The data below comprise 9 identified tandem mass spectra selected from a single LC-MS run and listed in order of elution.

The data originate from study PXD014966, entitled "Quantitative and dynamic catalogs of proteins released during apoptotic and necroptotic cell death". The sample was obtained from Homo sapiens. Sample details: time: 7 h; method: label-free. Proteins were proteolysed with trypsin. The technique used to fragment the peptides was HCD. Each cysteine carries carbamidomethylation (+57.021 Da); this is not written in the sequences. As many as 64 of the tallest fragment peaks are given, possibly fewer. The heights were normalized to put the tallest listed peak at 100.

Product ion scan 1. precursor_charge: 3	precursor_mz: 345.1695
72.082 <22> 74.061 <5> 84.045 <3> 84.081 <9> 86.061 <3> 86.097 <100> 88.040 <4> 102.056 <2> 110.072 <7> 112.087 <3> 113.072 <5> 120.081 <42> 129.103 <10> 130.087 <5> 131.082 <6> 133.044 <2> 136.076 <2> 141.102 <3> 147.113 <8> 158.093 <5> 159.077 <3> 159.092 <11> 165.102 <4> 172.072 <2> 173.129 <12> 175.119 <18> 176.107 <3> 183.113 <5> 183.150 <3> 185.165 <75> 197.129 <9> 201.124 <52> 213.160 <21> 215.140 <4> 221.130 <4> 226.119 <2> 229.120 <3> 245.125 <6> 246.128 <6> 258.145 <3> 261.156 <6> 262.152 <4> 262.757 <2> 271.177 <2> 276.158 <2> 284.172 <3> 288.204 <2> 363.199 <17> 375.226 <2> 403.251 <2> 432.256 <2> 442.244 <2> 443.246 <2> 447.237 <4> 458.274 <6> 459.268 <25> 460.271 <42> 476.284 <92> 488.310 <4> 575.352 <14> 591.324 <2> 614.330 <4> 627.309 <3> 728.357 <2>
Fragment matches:
147.11	y1 +K
74.06	y1^2+
284.17	y2 +H
627.31	y5 +DDL
728.36	y6 +T
159.08	b2 +GT
129.10	y1-H2O
130.09	y1-NH3
131.08	a2
84.08	immonium K-NH3
86.10	immonium L/I
88.04	immonium D
110.07	immonium H
120.08	immonium F
First choice: GTFTDDLHK
Match confidence: 95%
Molecular formula: C45H68N12O16; Backbone bonds with an ion: 5 of 8; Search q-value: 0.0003; Observed mass: 1032.487 Da

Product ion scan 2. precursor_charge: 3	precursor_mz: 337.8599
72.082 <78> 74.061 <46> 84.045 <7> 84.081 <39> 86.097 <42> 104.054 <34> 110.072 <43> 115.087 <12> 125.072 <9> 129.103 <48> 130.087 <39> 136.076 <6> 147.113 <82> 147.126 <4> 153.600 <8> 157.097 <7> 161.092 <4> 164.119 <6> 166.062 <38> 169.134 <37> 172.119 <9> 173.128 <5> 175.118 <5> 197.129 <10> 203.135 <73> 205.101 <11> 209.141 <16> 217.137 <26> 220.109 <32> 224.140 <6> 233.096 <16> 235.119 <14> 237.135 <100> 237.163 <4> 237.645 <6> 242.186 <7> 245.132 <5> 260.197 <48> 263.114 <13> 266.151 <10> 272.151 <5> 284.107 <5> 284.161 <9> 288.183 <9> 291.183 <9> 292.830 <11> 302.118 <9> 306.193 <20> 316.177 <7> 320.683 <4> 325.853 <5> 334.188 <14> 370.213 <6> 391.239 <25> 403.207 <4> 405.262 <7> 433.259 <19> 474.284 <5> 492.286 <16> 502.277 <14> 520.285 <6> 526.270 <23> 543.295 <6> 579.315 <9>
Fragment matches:
147.11	y1 +K
74.06	y1^2+
260.20	y2 +I
391.24	y3 +M
492.29	y4 +T
579.32	y5 +S
237.14	b2 +VH
334.19	b3 +P
433.26	b4 +V
520.29	b5 +S
129.10	y1-H2O
130.09	y1-NH3
242.19	y2-H2O
316.18	b3-H2O
502.28	b5-H2O
209.14	a2
306.19	a3
405.26	a4
169.13	PV-CO internal
197.13	PV internal
205.10	TM-CO internal
217.14	MI-CO internal
233.10	TM internal
235.12	HP internal
245.13	MI internal
266.15	PVS-H2O internal
284.16	PVS internal
72.08	immonium V
84.08	immonium K-NH3
86.10	immonium L/I
104.05	immonium M
110.07	immonium H
First choice: VHPVSTMIK
Match confidence: 99%
Molecular formula: C45H78N12O12S; Backbone bonds with an ion: 7 of 8; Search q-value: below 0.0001; From protein: L-lactate dehydrogenase A chain (LDHA, P00338); Observed mass: 1010.558 Da

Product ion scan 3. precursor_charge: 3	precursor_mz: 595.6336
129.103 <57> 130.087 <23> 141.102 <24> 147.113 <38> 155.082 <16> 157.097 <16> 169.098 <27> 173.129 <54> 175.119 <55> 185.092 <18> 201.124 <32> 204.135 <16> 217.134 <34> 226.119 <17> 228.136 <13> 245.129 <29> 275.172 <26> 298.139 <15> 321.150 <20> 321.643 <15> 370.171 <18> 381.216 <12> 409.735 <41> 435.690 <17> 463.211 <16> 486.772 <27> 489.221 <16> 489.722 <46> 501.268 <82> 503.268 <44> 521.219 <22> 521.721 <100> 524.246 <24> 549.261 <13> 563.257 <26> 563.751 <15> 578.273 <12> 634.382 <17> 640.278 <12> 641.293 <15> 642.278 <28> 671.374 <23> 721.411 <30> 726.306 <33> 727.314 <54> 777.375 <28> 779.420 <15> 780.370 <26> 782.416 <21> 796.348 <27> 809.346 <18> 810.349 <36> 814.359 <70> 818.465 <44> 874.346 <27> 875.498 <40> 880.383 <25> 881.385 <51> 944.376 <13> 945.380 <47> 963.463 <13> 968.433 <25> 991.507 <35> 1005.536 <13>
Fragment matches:
147.11	y1 +K
204.14	y2 +G
275.17	y3 +A
501.27	y5 +PE
671.37	y7 +GI
129.10	y1-H2O
130.09	y1-NH3
641.29	b5-H2O
642.28	b5-NH3
321.15	b5-H2O^2+
321.64	b5-NH3^2+
370.17	b6-NH3^2+
435.69	b7-NH3^2+
First choice: QQHHQPMVQGIPEAGK
Match confidence: 90%
Molecular formula: C76H121N25O23S; Backbone bonds with an ion: 5 of 15; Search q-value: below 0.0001; From protein: Protein unc-13 homolog D (UNC13D, Q70J99); Observed mass: 1783.879 Da

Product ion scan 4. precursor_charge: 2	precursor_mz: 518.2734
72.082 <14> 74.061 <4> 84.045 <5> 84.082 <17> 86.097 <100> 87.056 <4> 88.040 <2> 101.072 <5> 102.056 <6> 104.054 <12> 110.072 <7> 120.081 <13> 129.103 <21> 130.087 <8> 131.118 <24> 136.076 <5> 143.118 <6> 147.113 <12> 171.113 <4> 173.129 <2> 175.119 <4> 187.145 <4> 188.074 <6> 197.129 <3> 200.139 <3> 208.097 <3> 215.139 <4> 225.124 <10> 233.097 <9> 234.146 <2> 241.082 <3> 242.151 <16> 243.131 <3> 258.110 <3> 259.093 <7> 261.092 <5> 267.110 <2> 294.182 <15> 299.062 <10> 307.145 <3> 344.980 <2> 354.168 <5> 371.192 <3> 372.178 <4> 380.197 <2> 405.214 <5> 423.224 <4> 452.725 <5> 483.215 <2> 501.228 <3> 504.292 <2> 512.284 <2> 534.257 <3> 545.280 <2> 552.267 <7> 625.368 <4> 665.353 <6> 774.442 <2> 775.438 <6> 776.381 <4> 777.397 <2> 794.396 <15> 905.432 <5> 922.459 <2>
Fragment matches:
147.11	y1 +K
294.18	y2 +F
423.22	y3 +E
552.27	y4 +E
665.35	y5 +I
794.40	y6 +E
922.46	y7 +Q
242.15	b2 +LQ
371.19	b3 +E
129.10	y1-H2O
130.09	y1-NH3
405.21	y3-H2O
534.26	y4-H2O
776.38	y6-H2O
905.43	y7-NH3
452.73	y7-H2O^2+
225.12	b2-NH3
354.17	b3-NH3
241.08	EE-H2O internal
258.11	QE internal
259.09	EE internal
372.18	EIE internal
84.05	immonium E-H2O
84.08	immonium K-NH3
86.10	immonium L/I
101.07	immonium Q
102.06	immonium E
120.08	immonium F
First choice: LQEIEEFK
Match confidence: 99%
Molecular formula: C47H74N10O16; Backbone bonds with an ion: 7 of 7; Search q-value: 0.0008; From protein: Protein PET100 homolog, mitochondrial (PET100, P0DJ07); Observed mass: 1034.532 Da

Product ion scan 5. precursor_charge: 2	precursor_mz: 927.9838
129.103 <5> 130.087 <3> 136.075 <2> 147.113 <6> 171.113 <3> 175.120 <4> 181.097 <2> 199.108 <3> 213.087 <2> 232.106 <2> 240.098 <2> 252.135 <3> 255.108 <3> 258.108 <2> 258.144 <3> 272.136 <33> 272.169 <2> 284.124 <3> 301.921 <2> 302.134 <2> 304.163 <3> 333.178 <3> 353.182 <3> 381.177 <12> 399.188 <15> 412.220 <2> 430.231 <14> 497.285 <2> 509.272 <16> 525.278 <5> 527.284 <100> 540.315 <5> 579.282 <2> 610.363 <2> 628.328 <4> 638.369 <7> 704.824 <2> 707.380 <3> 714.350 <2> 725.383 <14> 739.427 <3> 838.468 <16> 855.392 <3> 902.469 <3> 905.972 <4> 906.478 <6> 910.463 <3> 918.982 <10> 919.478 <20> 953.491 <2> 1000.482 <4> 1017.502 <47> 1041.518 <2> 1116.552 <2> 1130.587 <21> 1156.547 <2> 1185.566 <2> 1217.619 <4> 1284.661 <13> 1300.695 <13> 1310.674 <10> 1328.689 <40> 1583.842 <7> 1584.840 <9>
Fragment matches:
147.11	y1 +K
333.18	y3 +GE
430.23	y4 +P
527.28	y5 +P
628.33	y6 +T
725.38	y7 +P
838.47	y8 +L
953.49	y9 +D
1116.55	y10 +Y
1217.62	y11 +T
1583.84	y15
272.14	b2 +RD
525.28	b5 +PGV
638.37	b6 +I
902.47	b8 +TY
1017.50	b9 +D
1130.59	b10 +L
1328.69	b12 +PT
129.10	y1-H2O
130.09	y1-NH3
258.14	y2-H2O
412.22	y4-H2O
509.27	y5-H2O
707.38	y7-H2O
255.11	b2-NH3
1000.48	b9-NH3
1310.67	b12-H2O
497.29	a5
1300.70	a12
918.98	p-H2O^2+
919.48	p-NH3^2+
171.11	PT-CO internal
181.10	PT-H2O internal
199.11	PT internal
213.09	DP internal
252.14	PPG internal
284.12	PGE internal
353.18	TPPG internal
381.18	PPGE internal
579.28	PTPPGE internal
136.08	immonium Y
1584.84	y15 isotope
First choice: RDPGVITYDLPTPPGEK
Match confidence: 99%
Molecular formula: C83H131N21O27; Backbone bonds with an ion: 12 of 16; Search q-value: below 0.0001; From protein: Valine--tRNA ligase (VARS1, P26640); Observed mass: 1853.953 Da

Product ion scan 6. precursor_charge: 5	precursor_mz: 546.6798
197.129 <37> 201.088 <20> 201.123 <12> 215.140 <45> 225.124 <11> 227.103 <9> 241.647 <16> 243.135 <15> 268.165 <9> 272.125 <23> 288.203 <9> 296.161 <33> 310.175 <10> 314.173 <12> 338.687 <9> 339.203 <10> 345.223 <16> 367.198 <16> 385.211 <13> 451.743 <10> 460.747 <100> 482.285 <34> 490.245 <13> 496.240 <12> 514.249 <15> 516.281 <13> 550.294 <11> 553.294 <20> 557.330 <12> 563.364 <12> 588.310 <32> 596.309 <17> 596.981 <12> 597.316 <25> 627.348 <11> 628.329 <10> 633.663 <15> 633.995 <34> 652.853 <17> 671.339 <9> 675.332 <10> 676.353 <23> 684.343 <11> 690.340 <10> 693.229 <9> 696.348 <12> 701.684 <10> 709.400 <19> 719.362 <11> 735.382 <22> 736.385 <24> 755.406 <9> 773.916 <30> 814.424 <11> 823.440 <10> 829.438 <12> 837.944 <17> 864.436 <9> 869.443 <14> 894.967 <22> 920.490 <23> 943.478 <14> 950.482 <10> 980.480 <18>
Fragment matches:
345.22	y3 +VAR
482.29	y4 +H
241.65	y4^2+
310.18	y5^2+ +H
676.35	y6 +G
338.69	y6^2+
823.44	y7 +F
920.49	y8 +P
460.75	y8^2+
596.31	y10^2+ +RD
652.85	y11^2+ +I
709.40	y12^2+ +L
773.92	y13^2+ +E
516.28	y13^3+
837.94	y14^2+ +Q
894.97	y15^2+ +N
596.98	y15^3+
701.68	y18^3+ +GEQ
243.14	b2 +EI
314.17	b3 +A
385.21	b4 +A
514.25	b5 +E
684.34	b7 +LG
829.44	y14-NH3^2+
950.48	y16-NH3^2+
225.12	b2-H2O
296.16	b3-H2O
367.20	b4-H2O
496.24	b5-H2O
215.14	a2
201.09	AE internal
272.13	AAE internal
First choice: EIAAELGEQNQELIRDPFGHHVAR
Match confidence: 99%
Molecular formula: C118H185N37O38; Backbone bonds with an ion: 18 of 23; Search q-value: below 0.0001; From protein: Nucleolar protein 9 (NOP9, Q86U38); Observed mass: 2728.363 Da

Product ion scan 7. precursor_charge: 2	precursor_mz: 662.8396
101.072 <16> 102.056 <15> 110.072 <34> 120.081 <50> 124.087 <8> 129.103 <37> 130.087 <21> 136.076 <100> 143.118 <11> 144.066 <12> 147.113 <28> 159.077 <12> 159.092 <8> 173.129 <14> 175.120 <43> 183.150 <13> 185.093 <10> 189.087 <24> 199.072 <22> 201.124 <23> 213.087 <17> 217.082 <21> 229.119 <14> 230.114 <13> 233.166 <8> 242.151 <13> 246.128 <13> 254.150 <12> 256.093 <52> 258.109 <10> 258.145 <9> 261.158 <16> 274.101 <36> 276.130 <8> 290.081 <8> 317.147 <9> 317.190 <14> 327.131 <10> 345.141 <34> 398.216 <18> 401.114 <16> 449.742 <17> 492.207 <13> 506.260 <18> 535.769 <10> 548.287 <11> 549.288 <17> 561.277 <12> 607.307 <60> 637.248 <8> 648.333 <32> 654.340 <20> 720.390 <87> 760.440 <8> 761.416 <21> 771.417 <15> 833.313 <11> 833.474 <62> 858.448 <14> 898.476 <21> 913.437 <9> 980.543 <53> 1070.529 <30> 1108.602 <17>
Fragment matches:
175.12	y1 +R
506.26	y4 +TTE
607.31	y5 +T
720.39	y6 +L
833.47	y7 +L
980.54	y8 +F
1108.60	y10 +GA
217.08	b2 +DT
274.10	b3 +G
345.14	b4 +A
492.21	b5 +F
199.07	b2-H2O
256.09	b3-H2O
327.13	b4-H2O
189.09	a2
317.15	a4
230.11	TGA internal
102.06	immonium E
120.08	immonium F
First choice: DTGAFLLTTTER
Match confidence: 99%
Molecular formula: C57H93N15O21; Backbone bonds with an ion: 8 of 11; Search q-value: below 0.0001; From protein: Docking protein 3 (DOK3, Q7L591); Observed mass: 1323.665 Da
Probable second peptide in the scan: ASIQECILPDSPLYHNK, 3+, precursor 662.33. Ions: y1 147.11, b2 159.08, y2 261.16, y3 398.22, y4 561.28, y6 771.42, y7 858.45, y9 1070.53

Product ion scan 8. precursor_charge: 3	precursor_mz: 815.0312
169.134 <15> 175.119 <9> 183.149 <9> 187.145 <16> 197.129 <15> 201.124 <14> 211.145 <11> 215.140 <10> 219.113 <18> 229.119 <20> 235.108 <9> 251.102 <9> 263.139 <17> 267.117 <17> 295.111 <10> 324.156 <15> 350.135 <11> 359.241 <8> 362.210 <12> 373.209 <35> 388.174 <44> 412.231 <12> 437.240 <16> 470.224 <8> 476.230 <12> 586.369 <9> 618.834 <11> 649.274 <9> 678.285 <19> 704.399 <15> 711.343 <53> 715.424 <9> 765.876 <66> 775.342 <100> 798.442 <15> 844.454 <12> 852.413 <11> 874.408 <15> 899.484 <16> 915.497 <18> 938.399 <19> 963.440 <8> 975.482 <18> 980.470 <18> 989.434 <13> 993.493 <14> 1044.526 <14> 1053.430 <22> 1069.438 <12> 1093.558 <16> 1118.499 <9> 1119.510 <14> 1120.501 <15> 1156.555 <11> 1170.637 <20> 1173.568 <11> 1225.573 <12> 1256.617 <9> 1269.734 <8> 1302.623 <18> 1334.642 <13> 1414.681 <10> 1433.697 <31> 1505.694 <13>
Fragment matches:
175.12	y1 +R
476.23	y4 +M(+15.99)GP
678.29	y6 +SD
775.34	y7 +P
388.17	y7^2+
938.40	y8 +Y
1053.43	y9 +D
211.15	b2 +LP
437.24	b4 +PE
704.40	b7 +PGL
993.49	b10 +SDS
1156.56	b11 +Y
1505.69	b14 +SFD
412.23	y4-CH4SO
711.34	y7-CH4SO
874.41	y8-CH4SO
989.43	y9-CH4SO
975.48	b10-H2O
1225.57	b12-H2O
183.15	a2
324.16	PPE internal
350.14	SFD internal
470.22	PGLSD internal
First choice: LPPEPGLSDSYSFDYPSDM(+15.99)GPR
Match confidence: 99%
Molecular formula: C108H155N25O38S; Backbone bonds with an ion: 11 of 21; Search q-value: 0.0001; From protein: Isoform 2 of Ribonucleoprotein PTB-binding 1 (RAVER1, Q8IY67-2); Observed mass: 2442.072 Da
Probable second peptide in the scan: YVVVTGITPTPLGEGK, 2+, precursor 815.96. Ions: b2 263.14, b3 362.21, y8 798.44, y9 899.48, y12 1170.64

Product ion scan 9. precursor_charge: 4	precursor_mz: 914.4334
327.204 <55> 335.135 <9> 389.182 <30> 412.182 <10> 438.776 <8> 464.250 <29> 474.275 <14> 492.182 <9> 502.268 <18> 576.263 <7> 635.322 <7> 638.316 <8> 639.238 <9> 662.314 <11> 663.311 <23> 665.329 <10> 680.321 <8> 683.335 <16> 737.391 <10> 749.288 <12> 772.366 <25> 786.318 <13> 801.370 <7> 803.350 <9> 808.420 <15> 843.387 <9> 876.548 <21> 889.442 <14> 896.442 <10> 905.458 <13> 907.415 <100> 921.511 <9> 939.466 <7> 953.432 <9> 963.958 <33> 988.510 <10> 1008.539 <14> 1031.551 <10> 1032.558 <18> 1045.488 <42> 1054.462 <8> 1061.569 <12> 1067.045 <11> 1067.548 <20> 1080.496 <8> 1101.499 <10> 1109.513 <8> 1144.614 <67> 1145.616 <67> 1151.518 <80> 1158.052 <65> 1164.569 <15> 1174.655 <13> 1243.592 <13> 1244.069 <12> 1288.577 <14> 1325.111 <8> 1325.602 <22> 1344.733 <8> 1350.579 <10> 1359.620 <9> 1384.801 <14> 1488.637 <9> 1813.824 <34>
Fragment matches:
464.25	y4
953.43	y9
1054.46	y10 +T
1151.52	y11 +P
576.26	y11^2+
1288.58	y12 +H
1359.62	y13 +A
680.32	y13^2+
1488.64	y14 +E
1813.82	y17 +PLD
907.42	y17^2+
963.96	y18^2+ +L
1045.49	y19^2+ +Y
1109.51	y20^2+ +Q
1158.05	y21^2+ +P
772.37	y21^3+
1243.59	y23^2+ +GN
1325.11	y24^2+ +Y
327.20	b3 +NLV
474.28	b4 +F
662.31	y6-NH3
889.44	b9-H2O
988.51	b10-H2O
335.14	YGN internal
389.18	PQY internal
502.27	PQYL internal
663.31	PLDEAH internal
1325.60	y24^2+ isotope
First choice: NLVFSSSATVYGNPQYLPLDEAHPTGGCTNPYGK
Match confidence: 90%
Molecular formula: C162H240N42O53S; Backbone bonds with an ion: 16 of 33; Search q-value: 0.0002; From protein: UDP-glucose 4-epimerase (GALE, Q14376); Observed mass: 3653.704 Da